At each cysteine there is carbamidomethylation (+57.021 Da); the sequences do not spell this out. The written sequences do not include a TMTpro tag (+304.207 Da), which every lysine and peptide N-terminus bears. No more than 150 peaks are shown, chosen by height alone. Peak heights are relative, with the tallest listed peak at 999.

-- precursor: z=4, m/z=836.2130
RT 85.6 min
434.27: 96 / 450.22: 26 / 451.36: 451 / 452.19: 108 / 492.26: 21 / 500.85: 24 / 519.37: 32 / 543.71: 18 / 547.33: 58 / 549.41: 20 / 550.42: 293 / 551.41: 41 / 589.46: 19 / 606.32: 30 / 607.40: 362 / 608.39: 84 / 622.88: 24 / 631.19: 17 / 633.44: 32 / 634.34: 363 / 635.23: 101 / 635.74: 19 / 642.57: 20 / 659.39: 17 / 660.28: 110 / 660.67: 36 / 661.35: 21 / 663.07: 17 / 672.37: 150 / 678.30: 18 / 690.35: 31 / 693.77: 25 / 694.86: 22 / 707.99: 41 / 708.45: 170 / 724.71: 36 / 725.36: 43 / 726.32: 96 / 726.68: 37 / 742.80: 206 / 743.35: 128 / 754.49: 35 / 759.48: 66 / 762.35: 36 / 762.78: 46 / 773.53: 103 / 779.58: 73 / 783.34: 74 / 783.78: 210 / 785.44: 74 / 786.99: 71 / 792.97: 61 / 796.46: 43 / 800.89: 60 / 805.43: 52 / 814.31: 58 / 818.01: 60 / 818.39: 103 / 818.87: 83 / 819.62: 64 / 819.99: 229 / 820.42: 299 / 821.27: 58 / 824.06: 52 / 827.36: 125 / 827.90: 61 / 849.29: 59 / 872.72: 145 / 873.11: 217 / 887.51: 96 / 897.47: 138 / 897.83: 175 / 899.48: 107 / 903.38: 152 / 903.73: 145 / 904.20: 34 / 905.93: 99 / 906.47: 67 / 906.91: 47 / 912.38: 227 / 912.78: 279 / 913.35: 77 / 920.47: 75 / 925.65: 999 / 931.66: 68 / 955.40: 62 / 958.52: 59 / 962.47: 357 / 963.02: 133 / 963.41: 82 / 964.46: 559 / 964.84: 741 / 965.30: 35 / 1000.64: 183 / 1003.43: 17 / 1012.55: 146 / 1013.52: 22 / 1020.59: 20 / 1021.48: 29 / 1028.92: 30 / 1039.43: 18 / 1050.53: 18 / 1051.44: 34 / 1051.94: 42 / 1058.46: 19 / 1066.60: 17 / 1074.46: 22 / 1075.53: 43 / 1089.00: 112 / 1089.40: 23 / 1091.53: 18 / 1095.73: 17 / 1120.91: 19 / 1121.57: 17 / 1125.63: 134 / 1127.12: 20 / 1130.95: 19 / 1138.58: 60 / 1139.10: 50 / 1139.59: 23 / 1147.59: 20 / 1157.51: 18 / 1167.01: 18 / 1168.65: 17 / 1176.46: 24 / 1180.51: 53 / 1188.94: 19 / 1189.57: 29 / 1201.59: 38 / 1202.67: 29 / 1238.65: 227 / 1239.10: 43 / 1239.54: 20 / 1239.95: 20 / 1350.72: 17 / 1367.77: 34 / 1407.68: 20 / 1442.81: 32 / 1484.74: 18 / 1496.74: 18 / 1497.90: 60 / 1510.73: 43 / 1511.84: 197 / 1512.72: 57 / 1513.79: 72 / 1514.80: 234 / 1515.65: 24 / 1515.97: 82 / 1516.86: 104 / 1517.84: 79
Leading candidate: TIDPHECLDVPTQLPGVVTVSATGVK (secure, 99%)
PTMs: only the fixed ones; Formula: C135[13C]14H247N33[15N]4O46S; Calculated mass: 3340.8198 Da; Precursor mass error: +0.9 ppm; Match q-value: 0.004; Source protein: Secreted subtilisin-like protease (KY5_1731, A0A291Q4X0); Protein positions: 357-382; Species: Streptomyces formicae
Fragment assignments: y1 = 451.36, y2 = 550.42, y3 = 607.40, y4 = 708.45, y5 = 779.58, y23+++ = 903.73, b2 = 519.37, b3 = 634.34, b10 = 1484.74, b10++ = 742.80, b13++ = 905.93, b14++ = 962.47, b17++ = 1089.00, b18++ = 1138.58, b20++ = 1238.65, y1 13C = 452.19, y2 13C = 551.41, y3 13C = 608.39, b3 13C = 635.23

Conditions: The specimen is from Streptomyces formicae. Sample conditions: material: whole-cell biomass; medium: SFM agar; time: 5 days growth. The protease here was trypsin. Run on Orbitrap Eclipse, fragmented with CID. The fragment scans are low resolution (about ±0.5 m/z).